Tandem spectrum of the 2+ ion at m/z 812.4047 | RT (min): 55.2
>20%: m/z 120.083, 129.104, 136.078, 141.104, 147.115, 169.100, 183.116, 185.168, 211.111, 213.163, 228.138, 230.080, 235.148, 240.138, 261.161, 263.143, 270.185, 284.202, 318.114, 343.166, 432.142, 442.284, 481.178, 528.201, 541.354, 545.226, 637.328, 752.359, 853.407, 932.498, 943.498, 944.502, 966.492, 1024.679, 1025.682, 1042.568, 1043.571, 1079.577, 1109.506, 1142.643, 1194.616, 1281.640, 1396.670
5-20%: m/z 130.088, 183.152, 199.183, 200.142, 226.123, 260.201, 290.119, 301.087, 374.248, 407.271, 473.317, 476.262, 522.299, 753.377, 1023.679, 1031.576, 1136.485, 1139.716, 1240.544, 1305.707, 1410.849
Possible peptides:
1. LNDSDLLTDDDFIK	0.99
Formula: C70H110N16O28
Precursor error: +16.8 ppm
Bond coverage: 12 of 13
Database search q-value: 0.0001
Neutral mass: 1622.795 Da
Peak identities:
147.115 → y1
260.201 → y2
407.271 → y3
522.299 → y4
637.328 → y5
752.359 → y6
853.407 → y7
966.492 → y8
1079.577 → y9
1194.616 → y10
1281.640 → y11
1396.670 → y12
228.138 → b2
343.166 → b3
545.226 → b5
129.104 → y1-H2O
130.088 → y1-NH3
211.111 → b2-NH3
528.201 → b5-NH3
200.142 → a2
432.142 → internal-NDSD
120.083 → immonium F
Another precursor seems to contribute: IVAAENPNIIIVLNK (2+, m/z 811.00): b2 213.163, y2 261.161, b3 284.202, y3 374.248, y4 473.317, y9 1023.679

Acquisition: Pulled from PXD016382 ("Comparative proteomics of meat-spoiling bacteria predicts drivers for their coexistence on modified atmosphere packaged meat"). The sample: material: bacterial cells; medium: meat simulation medium; time: exponential growth phase. Enzymatic digestion was performed using trypsin. Run on Q Exactive HF-X, fragmented with HCD.